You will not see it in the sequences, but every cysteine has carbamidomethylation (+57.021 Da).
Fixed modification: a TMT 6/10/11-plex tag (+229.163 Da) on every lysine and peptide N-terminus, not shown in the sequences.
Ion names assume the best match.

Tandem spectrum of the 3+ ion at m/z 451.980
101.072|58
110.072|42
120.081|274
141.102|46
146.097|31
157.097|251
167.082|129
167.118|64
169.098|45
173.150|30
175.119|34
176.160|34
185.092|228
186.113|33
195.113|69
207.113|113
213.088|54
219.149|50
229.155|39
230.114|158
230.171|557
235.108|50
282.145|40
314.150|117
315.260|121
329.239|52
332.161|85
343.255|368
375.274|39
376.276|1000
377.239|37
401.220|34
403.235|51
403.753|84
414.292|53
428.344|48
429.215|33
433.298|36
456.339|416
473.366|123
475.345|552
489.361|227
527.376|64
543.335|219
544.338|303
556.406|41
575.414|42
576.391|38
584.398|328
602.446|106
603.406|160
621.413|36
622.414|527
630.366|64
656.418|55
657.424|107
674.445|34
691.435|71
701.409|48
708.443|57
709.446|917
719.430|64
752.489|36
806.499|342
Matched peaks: imm(Q) at 101.072; cleaved tag at 230.171; a1 at 315.260; b1 at 343.255; y1 at 376.276; a2 at 428.344; b2 at 456.339; y2 at 489.361; a3 at 556.406; b3 at 584.398; y3 at 602.446; b5 at 752.489
Match: LLQPALLK
How sure: confident, 98%
Explained intensity: 35%; Bond coverage: 6 of 7; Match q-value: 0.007; Neutral mass: 1352.918 Da; Order not fixed by the main ion series: P4-A5

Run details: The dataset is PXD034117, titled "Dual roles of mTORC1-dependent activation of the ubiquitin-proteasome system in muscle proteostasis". Organism: Mus musculus. The sample: material: skeletal muscle. Proteins were digested with trypsin. The mass spectrometer was Q Exactive HF.